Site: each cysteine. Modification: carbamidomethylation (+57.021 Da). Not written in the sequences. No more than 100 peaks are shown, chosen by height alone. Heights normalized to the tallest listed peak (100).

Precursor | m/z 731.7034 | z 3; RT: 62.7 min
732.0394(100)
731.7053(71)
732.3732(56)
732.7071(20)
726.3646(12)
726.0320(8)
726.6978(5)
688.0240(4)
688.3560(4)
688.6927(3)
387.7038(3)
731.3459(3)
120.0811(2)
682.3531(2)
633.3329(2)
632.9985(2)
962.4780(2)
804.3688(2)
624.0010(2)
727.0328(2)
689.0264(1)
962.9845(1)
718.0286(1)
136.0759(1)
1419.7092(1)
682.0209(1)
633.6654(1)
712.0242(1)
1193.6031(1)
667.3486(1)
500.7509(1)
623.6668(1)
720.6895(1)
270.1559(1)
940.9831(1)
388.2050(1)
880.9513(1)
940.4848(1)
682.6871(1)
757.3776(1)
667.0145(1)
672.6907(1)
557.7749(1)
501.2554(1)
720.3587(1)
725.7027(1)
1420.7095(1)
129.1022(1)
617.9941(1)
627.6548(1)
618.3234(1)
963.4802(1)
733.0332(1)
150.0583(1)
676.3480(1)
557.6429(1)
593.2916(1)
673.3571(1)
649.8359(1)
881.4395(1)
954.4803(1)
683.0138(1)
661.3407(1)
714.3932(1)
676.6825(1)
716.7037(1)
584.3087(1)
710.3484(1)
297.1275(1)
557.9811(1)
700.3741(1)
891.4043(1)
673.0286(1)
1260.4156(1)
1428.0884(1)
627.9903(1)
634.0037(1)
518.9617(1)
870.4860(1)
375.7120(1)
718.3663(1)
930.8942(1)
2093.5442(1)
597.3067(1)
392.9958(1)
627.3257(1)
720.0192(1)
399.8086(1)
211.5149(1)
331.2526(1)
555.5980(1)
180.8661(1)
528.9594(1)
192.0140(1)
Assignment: [Acetyl]-ARYGQRPENALKRANEFM
Assignment confidence: 99%
Also possible: none close
Mass error: -1.2 ppm
Explained intensity: 83%
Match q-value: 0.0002
Residues the ladder does not order: A1-R2, G4-R6, P7-E8, K12-E16
Ions assigned:
  150.0583 y1
  297.1275 y2
  1193.6031 y10
  597.3067 y10++
  1419.7092 y12
  710.3484 y12++
  880.9513 y15++
  962.4780 y16++
  270.1559 b2
  387.7038 b6++
  500.7509 b8++
  557.7749 b9++
  593.2916 b10++
  649.8359 b11++
  757.3776 b6-NH3
  940.4848 b16-NH3++
  725.7027 prec-H2O+++
  726.0320 prec-NH3+++
  731.7053 prec+++
  120.0811 Imm-F
  136.0759 Imm-Y
  388.2050 b6++ iso1
  501.2554 b8++ iso1
  726.3646 prec-NH3+++ iso1
  726.6978 prec-NH3+++ iso2
  727.0328 prec-NH3+++ iso3
  732.0394 prec+++ iso1
  732.3732 prec+++ iso2
  732.7071 prec+++ iso3
  940.9831 b16-NH3++ iso1
  962.9845 y16++ iso1
  963.4802 y16++ iso2
  1420.7095 y12 iso1

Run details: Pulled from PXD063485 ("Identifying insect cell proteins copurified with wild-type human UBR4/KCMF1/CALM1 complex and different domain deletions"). Organism(s): Trichoplusia ni. Experimental condition: strain: High Five cells; material: purified recombinant human UBR4/KCMF1/CALM1 complex with copurified insect proteins; extract: HisTrap affinity and size-exclusion purification. The peptides result from digestion with Asp-N. Spectra were acquired by HCD fragmentation; the instrument was Orbitrap Exploris 480.